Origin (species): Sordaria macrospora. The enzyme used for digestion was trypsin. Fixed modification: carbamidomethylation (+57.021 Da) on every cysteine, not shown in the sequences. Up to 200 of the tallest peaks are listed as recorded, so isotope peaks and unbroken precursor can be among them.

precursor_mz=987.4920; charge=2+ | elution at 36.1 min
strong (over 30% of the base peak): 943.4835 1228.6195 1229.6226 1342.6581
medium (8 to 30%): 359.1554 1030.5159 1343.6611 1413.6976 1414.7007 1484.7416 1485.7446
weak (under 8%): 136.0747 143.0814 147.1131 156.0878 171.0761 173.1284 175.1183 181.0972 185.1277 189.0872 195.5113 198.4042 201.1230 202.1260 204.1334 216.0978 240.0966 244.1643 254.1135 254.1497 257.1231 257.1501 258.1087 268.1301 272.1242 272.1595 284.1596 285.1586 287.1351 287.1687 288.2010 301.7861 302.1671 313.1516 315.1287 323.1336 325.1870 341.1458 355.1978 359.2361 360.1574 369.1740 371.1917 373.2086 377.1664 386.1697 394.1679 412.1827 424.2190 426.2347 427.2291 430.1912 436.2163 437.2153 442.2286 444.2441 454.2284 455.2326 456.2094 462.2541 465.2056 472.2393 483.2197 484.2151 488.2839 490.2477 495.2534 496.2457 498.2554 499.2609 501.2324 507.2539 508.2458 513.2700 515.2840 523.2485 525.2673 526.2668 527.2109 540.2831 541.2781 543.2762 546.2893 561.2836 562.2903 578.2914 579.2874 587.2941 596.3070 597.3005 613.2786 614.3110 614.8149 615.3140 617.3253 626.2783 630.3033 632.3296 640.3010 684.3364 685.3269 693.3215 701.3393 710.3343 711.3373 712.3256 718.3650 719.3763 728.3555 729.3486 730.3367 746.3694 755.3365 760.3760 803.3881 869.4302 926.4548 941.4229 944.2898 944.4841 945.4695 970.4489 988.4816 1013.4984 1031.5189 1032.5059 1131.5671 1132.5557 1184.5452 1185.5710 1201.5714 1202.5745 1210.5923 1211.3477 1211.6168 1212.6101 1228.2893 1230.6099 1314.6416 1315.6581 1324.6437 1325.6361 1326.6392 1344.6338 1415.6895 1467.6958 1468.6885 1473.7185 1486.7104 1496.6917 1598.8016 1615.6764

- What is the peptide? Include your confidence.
  TSTSIAANPTSPQTEEAIR, 99%

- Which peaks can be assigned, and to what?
  int(AA) 143.0814; b2-18 171.0761; int(SI-28) 173.1284; y1 175.1183; int(IA) 185.1277; b2 189.0872; int(SI) 201.1230; int(SI) M+1 202.1260; int(SIA-18) 254.1497; int(AAN) 257.1231; b3-18 272.1242; int(SIA) 272.1595; y2 288.2010; int(NPT) 313.1516; b4-18 359.1554; y3 359.2361; b4-18 M+1 360.1574; int(TSIA) 373.2086; b4 377.1664; int(PQTE) 456.2094; a5 462.2541; b5-18 472.2393; y4 488.2839; b5 490.2477; y9-17^2 507.2539; b6-18 543.2762; b6 561.2836; b6 M+1 562.2903; b7-18 614.3110; b7-18 M+1 615.3140; y5 617.3253; b7 632.3296; y6-17 701.3393; y6 718.3650; b8-18 728.3555; b8-17 729.3486; b8 746.3694; b10-18 926.4548; y8 943.4835; y8 M+1 944.4841; b11-18 1013.4984; y9 1030.5159; y9 M+1 1031.5189; y10 1131.5671; y11-18 1210.5923; y11 1228.6195; y11 M+1 1229.6226; y12-18 1324.6437; y12-17 1325.6361; y12-17 M+1 1326.6392; y12 1342.6581; y12 M+1 1343.6611; y13 1413.6976; y13 M+1 1414.7007; y14-17 1467.6958; y14-17 M+1 1468.6885; y14 1484.7416; y14 M+1 1485.7446; b15 1486.7104

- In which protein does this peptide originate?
  Trafficking protein particle complex subunit 2 (SMACR_05285, A0A8S8ZI88), residues 149 to 167.